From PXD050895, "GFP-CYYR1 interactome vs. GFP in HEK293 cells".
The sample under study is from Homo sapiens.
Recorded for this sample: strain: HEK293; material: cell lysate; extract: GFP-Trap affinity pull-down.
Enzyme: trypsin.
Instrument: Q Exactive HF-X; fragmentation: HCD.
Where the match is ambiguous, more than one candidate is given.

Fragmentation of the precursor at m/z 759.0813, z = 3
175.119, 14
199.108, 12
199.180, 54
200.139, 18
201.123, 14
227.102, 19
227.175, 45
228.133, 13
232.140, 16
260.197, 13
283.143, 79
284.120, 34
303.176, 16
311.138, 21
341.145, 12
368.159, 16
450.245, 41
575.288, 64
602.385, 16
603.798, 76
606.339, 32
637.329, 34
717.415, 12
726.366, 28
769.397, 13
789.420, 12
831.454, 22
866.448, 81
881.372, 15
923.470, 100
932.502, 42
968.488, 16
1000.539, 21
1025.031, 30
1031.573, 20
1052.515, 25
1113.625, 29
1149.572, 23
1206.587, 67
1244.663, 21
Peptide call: ILLSSGRDASLMVTNDGATILK
Match confidence: 0.90
Other candidates: n/a
Calculated monoisotopic mass: 2274.2253 Da
Share of listed intensity explained: 27%
From protein: T-complex protein 1 subunit beta (CCT2, P78371)
Taxon: Homo sapiens
Residues whose order the peaks leave open: S4-S10, G17-I20, L21-K22
Fragment assignments: 260.20 = y2, 602.39 = y6, 717.42 = y7, 831.45 = y8, 932.50 = y9, 1031.57 = y10, 968.49 = y19++, 1025.03 = y20++, 227.18 = b2, 1000.54 = b10, 1113.63 = b11, 1244.66 = b12, 199.18 = a2
Apparently also in the isolation window: FYGPEGPYGVFAGR (2+), giving 175.12 = y1, 232.14 = y2, 303.18 = y3, 311.14 = b2, 368.16 = b3, 450.25 = y4, 769.40 = y7, 866.45 = y8, 923.47 = y9, 1052.52 = y10, 1149.57 = y11, 1206.59 = y12